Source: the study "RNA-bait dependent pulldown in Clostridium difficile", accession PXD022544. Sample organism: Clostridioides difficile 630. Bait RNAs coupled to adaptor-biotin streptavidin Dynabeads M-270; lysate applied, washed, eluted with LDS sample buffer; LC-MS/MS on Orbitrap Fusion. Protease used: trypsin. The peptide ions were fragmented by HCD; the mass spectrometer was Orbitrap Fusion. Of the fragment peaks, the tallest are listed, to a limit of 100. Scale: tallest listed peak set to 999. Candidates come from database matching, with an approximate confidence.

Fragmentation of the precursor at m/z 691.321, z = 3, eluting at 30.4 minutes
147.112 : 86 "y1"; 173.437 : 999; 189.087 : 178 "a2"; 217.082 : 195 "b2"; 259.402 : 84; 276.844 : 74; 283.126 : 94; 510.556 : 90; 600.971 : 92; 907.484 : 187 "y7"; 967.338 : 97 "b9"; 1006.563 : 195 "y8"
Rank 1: SETSGDQM(+15.99)DVVNYQELLK, very likely, 90%
PTMs: oxidation on M8 | Theoretical neutral mass: 2070.9416 Da | Protein: Tellurite associated resistance protein (CD630_16390, Q186J3) | Taxon: Clostridioides difficile | Observed mass: 2070.941 Da